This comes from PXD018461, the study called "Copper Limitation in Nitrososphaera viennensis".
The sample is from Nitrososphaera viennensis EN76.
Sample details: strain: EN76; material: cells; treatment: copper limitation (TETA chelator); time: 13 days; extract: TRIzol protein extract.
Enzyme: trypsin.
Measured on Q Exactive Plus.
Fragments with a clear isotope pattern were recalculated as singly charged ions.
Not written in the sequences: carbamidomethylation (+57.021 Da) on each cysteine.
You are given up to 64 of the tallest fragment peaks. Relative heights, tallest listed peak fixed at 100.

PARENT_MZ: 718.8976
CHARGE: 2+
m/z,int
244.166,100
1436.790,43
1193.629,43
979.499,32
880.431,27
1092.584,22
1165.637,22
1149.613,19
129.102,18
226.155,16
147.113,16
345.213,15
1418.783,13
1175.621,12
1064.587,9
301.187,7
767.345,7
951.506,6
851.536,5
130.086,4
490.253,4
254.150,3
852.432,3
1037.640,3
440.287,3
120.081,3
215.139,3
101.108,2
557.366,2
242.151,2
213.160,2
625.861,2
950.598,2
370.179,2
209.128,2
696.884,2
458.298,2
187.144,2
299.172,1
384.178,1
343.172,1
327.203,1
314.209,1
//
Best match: ADRNYFIVLTPK (prob. 0.99)
Theoretical neutral mass: 1435.7823 Da | Error: -1.2 ppm | Share of listed intensity explained: 87% | Bonds covered: 8 of 11 | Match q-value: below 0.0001 | Measured neutral mass: 1435.781 Da | Stretches of unproven order: A1-D2, N4-F6
Ions assigned: 101.108 is immonium K | 120.081 is immonium F | 129.102 is y1-H2O | 130.086 is y1-NH3 | 147.113 is y1 | 187.144 is int(LT-CO) | 213.160 is int(IV) | 215.139 is int(LT) | 226.155 is y2-H2O | 244.166 is y2 | 314.209 is int(VLT) | 327.203 is y3-H2O | 343.172 is b3 | 345.213 is y3 | 384.178 is b6²⁺ | 440.287 is y4-H2O | 458.298 is y4 | 490.253 is b8²⁺ | 557.366 is y5 | 625.861 is y10²⁺ | 767.345 is b6 | 852.432 is a7 | 880.431 is b7 | 951.506 is a8 | 979.499 is b8 | 1064.587 is a9 | 1092.584 is b9 | 1165.637 is a10 | 1175.621 is b10-H2O | 1193.629 is b10 | 1436.790 is parent